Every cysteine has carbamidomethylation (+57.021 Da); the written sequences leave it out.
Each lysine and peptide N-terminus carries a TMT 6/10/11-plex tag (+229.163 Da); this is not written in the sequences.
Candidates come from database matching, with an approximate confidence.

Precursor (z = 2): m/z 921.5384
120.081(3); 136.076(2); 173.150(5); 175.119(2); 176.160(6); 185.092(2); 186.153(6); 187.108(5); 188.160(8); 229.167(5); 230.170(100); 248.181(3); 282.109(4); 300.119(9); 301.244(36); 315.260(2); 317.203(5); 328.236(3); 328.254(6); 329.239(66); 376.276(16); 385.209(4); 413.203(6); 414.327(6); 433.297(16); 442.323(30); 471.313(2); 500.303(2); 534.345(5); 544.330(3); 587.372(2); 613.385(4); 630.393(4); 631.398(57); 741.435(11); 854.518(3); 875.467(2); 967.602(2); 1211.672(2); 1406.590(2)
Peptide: VLPSDLIEDPTGK
Match probability: 99%
Next best: none in contention
Molecular formula: C77[13C]8H142N16[15N]2O26
Calculated monoisotopic mass: 1841.0552 Da
Precursor error: +3.8 ppm
Share of listed intensity explained: 82%
Bonds covered: 9 of 12
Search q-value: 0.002
Neutral mass: 1841.062 Da
Cleavage: one end was not made by the enzyme
Stretches of unproven order: P3-D5, E8-D9
Ions assigned: 185.092 int PS, 230.170 whole tag, 282.109 int PSD-H2O, 300.119 int PSD, 301.244 a1, 329.239 b1, 376.276 y1, 413.203 int LPSD, 414.327 a2, 433.297 y2, 442.323 b2, 534.345 y3, 613.385 y4-H2O, 631.398 y4, 741.435 b5, 854.518 b6, 875.467 y6, 967.602 b7, 1211.672 b9

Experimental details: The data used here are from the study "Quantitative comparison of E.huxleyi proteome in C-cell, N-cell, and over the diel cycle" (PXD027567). Species of origin: Emiliania huxleyi. Protease used: trypsin. The peptide ions were fragmented by HCD; the mass spectrometer was Q Exactive HF.